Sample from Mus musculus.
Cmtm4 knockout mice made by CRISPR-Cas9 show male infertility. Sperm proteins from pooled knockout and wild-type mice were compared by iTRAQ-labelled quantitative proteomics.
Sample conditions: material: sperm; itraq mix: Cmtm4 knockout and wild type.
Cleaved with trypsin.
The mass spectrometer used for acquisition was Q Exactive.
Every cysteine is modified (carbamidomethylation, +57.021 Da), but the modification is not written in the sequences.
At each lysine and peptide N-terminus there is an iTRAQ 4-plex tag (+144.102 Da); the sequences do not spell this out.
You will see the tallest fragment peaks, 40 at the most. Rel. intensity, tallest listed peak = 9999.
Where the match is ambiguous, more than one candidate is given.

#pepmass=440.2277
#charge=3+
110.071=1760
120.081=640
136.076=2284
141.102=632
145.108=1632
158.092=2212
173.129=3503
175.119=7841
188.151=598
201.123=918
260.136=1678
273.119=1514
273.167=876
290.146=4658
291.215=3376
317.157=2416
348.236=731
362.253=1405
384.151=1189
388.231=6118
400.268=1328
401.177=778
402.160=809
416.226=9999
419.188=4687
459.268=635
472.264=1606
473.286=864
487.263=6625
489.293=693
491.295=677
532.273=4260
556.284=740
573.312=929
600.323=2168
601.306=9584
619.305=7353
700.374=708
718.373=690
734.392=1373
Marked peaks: y1 +R at 175.119; y2 +D at 290.146; y3 +E at 419.188; y4 +I at 532.273; y5 +S at 619.305; y6 +V at 718.373; b1 +D at 260.136; b2 +G at 317.157; b3 +V at 416.226; b4 +A at 487.263; b5 +N at 601.306; b6 +V at 700.374; y1-NH3 at 158.092; y2-NH3 at 273.119; y3-H2O at 401.177; y3-NH3 at 402.160; a3 at 388.231; a4 at 459.268; a5 at 573.312; int. SI-CO at 173.129; int. SI at 201.123; cleaved tag at 145.108
Ranking: {"DGVANVSIEDR": "very high"}
Calculated monoisotopic mass: 1317.6646 Da | Error: -2.6 ppm | Bond coverage: 10 of 10 | Species: Mus musculus | Observed mass: 1317.661 Da | Residues the ladder does not order: none